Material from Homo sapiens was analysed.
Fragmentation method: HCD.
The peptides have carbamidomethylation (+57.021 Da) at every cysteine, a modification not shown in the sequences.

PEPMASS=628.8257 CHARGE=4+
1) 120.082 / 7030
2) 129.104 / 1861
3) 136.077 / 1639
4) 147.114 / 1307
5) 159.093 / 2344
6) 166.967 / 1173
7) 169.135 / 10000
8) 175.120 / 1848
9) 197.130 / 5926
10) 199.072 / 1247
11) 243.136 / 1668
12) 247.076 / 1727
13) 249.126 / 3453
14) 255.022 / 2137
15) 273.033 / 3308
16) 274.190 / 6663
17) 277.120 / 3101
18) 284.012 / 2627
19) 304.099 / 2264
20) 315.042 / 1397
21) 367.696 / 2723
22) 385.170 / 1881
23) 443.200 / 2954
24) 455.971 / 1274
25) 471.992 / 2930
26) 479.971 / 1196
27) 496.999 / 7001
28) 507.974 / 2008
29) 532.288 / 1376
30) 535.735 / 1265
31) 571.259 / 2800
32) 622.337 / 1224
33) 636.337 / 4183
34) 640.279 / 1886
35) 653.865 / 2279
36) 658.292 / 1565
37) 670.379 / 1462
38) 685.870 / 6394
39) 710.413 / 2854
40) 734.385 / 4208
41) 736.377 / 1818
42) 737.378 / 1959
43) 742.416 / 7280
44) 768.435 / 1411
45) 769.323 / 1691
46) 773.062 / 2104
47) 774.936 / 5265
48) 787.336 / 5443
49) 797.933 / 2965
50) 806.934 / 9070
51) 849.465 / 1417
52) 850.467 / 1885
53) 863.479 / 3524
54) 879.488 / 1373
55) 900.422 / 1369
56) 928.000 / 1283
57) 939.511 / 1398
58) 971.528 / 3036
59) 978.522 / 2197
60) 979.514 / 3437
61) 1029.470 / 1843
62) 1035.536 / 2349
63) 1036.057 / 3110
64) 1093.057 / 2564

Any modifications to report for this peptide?
Yes, the following: oxidation on M20.

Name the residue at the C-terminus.
Lysine, written K.

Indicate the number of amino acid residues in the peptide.
The peptide has 22 residues.

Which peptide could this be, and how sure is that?
PVMDGASEIELVFRPHPTLM[Oxidation]EK
Conf.: almost certain, 99%

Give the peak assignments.
a2 = 169.14; y13^2+ = 806.93; y12^2+ = 742.42; imm. F = 120.08; y11^2+ = 685.87; b2 = 197.13; b8 = 787.34; y13-CH4SO^2+ = 774.94; y6 = 734.39; y10^2+ = 636.34; y14^2+ = 863.48; y13-H2O^2+ = 797.93; b4 = 443.20; y12-CH4SO^2+ = 710.41; b6 = 571.26; y6^2+ = 367.70; y19^2+ = 1093.06; int(MDG) = 304.10; b7-H2O = 640.28; y1-H2O = 129.10; b10 = 1029.47; int(MD) = 247.08; b8-H2O = 769.32; int(EI) = 243.14; b7 = 658.29; y6-CH4SO = 670.38; b9 = 900.42; y1 = 147.11; y15^2+ = 928.00

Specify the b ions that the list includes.
b2, b4, b6, b7, b8, b9 and b10.